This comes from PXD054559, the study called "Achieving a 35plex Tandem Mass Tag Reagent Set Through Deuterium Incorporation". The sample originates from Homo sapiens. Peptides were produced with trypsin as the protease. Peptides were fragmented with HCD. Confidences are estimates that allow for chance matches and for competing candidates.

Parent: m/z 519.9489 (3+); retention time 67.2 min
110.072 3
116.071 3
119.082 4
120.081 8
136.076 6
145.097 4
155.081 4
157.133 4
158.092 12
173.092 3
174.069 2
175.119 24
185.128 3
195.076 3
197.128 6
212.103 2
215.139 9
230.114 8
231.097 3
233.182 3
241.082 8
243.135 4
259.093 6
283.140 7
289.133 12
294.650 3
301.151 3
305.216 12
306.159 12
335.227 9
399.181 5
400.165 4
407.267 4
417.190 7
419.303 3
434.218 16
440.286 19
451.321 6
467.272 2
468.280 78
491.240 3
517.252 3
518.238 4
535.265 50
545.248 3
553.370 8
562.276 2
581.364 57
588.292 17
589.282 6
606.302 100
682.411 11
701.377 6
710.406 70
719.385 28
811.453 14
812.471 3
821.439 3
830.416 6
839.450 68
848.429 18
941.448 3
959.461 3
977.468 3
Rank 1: [TMTpro]-YLEEIATQMR (very strong, 99%)
Modifications: a TMTpro tag on the N-terminus | Elemental formula: C62[13C]7H113N15[15N]2O21S | Calculated mass: 1556.8193 Da | Error: +3.6 ppm | Share of listed intensity explained: 90% | Organism: Homo sapiens | Residues the ladder does not order: none
Fragment matches:
- 136.076: imm. Y
- 145.097: internal AT-CO
- 155.081: internal AT-H2O
- 157.133: internal IA-CO
- 158.092: y1-NH3
- 173.092: internal AT
- 175.119: y1
- 185.128: internal IA
- 212.103: internal TQ-H2O
- 215.139: internal LE-CO
- 230.114: internal TQ
- 231.097: internal EE-CO
- 241.082: internal EE-H2O
- 243.135: internal LE
- 259.093: internal EE
- 283.140: internal ATQ-H2O
- 289.133: y2-NH3
- 294.650: y5-H2O^2
- 301.151: internal ATQ
- 305.216: cleaved tag
- 306.159: y2
- 417.190: y3-NH3
- 434.218: y3
- 440.286: a1
- 468.280: b1
- 517.252: y4-H2O
- 518.238: y4-NH3
- 535.265: y4
- 553.370: a2
- 581.364: b2
- 588.292: y5-H2O
- 589.282: y5-NH3
- 606.302: y5
- 682.411: a3
- 701.377: y6-H2O
- 710.406: b3
- 719.385: y6
- 811.453: a4
- 821.439: b4-H2O
- 830.416: y7-H2O
- 839.450: b4
- 848.429: y7
- 959.461: y8-H2O
- 977.468: y8